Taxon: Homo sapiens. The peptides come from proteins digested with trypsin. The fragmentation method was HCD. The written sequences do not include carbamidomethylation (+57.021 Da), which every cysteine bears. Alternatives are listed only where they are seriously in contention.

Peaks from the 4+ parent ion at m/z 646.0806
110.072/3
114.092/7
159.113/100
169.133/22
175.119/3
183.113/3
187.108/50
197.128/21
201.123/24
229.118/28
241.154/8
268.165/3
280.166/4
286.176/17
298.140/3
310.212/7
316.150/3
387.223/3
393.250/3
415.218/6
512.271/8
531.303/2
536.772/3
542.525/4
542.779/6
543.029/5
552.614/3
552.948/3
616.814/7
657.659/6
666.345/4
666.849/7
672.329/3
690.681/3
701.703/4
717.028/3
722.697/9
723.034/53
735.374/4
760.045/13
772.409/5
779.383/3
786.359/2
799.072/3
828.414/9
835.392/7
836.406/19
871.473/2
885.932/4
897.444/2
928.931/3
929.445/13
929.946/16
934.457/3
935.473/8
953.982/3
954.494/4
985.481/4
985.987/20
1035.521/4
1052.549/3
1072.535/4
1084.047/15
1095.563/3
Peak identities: {"y1": 175.119, "y4": 531.303, "y6": 779.383, "y7": 836.406, "y8": 935.473, "y9": 1072.535, "y9 2+": 536.772, "y11 2+": 666.849, "y12 2+": 735.374, "y13 2+": 828.414, "y13 3+": 552.614, "y14 2+": 885.932, "y15 2+": 929.445, "y16 2+": 985.987, "y16 3+": 657.659, "y17 2+": 1035.521, "y17 3+": 690.681, "y18 2+": 1084.047, "y18 3+": 723.034, "y20 3+": 799.072, "b2": 187.108, "b3": 286.176, "b4": 415.218, "b5": 512.271, "y7-CH4SO": 772.409, "y8-CH4SO": 871.473, "y15-CH4SO 2+": 897.444, "y16-CH4SO 2+": 953.982, "b3-H2O": 268.165, "a2": 159.113, "a4": 387.223, "internal PV-CO": 169.133, "internal LS-H2O": 183.113, "internal PV": 197.128, "internal LS": 201.123, "internal VE": 229.118, "internal LSD-H2O": 298.140, "internal PVL": 310.212, "internal LSD": 316.150, "imm H": 110.072, "y13 3+ isotope": 552.948, "y15 2+ isotope": 929.946}
Peptide: SVVEPVLSDWHFLHVGTM(+15.99)AWVR
Posterior probability: 99%
Molecular formula: C120H177N31O31S | Monoisotopic mass: 2580.2947 Da | Error: -0.6 ppm | Share of listed intensity explained: 83% | Protein's organism: Homo sapiens